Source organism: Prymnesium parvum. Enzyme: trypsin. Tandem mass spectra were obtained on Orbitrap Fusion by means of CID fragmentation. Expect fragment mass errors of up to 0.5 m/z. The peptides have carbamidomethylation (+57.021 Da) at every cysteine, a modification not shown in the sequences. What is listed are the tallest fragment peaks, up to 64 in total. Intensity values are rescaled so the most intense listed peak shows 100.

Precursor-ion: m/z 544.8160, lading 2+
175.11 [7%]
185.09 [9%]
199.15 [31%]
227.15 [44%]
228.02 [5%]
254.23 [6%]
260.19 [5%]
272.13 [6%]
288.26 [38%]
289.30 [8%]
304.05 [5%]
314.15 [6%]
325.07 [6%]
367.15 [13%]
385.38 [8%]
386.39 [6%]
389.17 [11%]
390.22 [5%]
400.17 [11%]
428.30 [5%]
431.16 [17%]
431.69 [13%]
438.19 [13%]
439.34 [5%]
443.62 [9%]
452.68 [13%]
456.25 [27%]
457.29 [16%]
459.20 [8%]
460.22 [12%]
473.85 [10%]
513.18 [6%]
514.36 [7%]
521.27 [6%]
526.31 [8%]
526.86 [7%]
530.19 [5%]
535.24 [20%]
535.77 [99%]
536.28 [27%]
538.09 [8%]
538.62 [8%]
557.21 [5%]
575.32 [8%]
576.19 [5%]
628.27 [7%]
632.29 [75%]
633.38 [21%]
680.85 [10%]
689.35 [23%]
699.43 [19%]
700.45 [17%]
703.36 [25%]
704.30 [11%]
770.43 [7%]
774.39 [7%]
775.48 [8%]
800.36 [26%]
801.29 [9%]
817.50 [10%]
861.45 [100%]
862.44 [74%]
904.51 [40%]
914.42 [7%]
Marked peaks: {"y2 +LK": 260.19, "y6": 632.29, "y7 +G": 689.35, "y9 +GA": 817.50, "y10 +S": 904.51, "y10^2": 452.68, "b2 +LA": 185.09, "b3 +S": 272.13, "b5 +GA": 400.17, "y9-NH3": 800.36, "b3-H2O": 254.23, "b7-H2O": 526.31, "precursor-H2O^2": 535.77, "y6 13C": 633.38, "y9-NH3 13C": 801.29}
Candidate: LASGAGSTAILK [90%]
Modified residues: none
Molecular formula: C47H85N13O16
Calculated mass: 1087.6237 Da
Error: -5.8 ppm
Explained intensity: 33%
Cleavages seen: 5 of 11
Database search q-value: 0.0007
Protein: LAA1-like C-terminal TPR repeats domain-containing protein (AB1Y20_022238, A0AB34JHT4)